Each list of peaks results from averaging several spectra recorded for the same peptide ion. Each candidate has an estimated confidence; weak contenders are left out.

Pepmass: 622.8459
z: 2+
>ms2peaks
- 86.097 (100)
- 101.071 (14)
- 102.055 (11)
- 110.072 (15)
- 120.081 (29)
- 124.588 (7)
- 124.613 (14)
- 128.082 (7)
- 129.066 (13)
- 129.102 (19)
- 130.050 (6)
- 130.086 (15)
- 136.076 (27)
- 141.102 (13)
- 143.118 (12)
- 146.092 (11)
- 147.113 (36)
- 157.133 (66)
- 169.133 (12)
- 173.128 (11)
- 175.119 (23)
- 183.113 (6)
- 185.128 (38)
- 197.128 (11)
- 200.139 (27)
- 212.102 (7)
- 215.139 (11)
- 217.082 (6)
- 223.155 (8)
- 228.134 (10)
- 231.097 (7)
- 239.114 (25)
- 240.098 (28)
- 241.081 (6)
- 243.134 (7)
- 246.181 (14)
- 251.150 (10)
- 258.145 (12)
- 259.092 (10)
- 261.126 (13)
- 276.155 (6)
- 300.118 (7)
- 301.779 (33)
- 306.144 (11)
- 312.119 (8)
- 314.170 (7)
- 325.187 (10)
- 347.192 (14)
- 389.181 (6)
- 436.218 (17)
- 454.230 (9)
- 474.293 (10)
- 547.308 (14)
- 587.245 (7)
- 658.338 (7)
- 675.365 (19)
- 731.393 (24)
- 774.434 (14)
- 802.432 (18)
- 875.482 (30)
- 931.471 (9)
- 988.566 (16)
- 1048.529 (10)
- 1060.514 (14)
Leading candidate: QQITVQSLAEK, probability 0.99
Modified residues: none | Chemical formula: C53H93N15O19 | Calculated mass: 1243.6772 Da | Cleavages seen: 8 of 10 | From protein: Probable zinc protease PqqL (pqqL, P31828) | Location: 436-446 | Taxon: Escherichia coli | Order not fixed by the main ion series: S7-L8
Peak labels:
86.097 imm(L/I)
101.071 a1
102.055 imm(E)
129.102 y1-H2O
130.086 y1-NH3
147.113 y1
239.114 b2-H2O
240.098 b2-NH3
258.145 y2-H2O
276.155 y2
314.170 internal LAE
347.192 y3
454.230 b4-NH3
547.308 y5
658.338 y6-NH3
675.365 y6
774.434 y7
875.482 y8
988.566 y9

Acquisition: Organism(s): Escherichia coli. Fragmentation | HCD.